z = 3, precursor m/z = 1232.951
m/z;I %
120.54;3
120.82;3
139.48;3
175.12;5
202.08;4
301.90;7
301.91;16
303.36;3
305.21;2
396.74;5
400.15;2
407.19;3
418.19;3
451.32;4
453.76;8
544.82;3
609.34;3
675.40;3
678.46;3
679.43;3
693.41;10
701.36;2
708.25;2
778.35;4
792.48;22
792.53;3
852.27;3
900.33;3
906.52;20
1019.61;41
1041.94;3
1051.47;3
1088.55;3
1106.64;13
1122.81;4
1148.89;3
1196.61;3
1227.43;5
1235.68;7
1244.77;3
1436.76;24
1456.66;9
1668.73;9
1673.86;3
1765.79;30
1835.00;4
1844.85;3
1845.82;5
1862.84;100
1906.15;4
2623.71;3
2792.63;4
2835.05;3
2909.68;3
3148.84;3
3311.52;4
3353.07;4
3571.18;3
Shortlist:
1) (+304.21)-SISTVNLSENSSVVIPPPDYLEC(+57.02)LSMGAAADR (confidence 0.90)
PTMs: a TMTpro tag on the N-terminus and carbamidomethylation on C23
Elemental formula: C152[13C]7H259N39[15N]2O55S2
Calculated mass: 3695.8347 Da
Bond coverage: 14 of 31
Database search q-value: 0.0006
Observed mass: 3695.831 Da
Order not fixed by the main ion series: S1-T4, N10-S11, S12-I15, P18-D19, Y20-E22, C23-L24, S25-D31
Annotated peaks: 175.12 is y1; 202.08 is NS internal; 305.21 is whole tag; 407.19 is PPPD internal; 675.40 is b4-H2O; 693.41 is b4; 778.35 is y8; 792.48 is b5; 906.52 is b6; 1019.61 is b7; 1051.47 is y10; 1106.64 is b8; 1235.68 is b9; 1436.76 is b11; 1456.66 is y13; 1668.73 is y15; 1765.79 is y16; 1835.00 is b15; 1845.82 is y17-NH3; 1862.84 is y17

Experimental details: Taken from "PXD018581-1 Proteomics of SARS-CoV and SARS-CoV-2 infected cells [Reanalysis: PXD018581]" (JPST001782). Sample details: organism: Homo sapiens; strain: H1299; material: cells. Protein digestion was performed with trypsin. Tandem mass spectra were obtained on Q Exactive HF-X.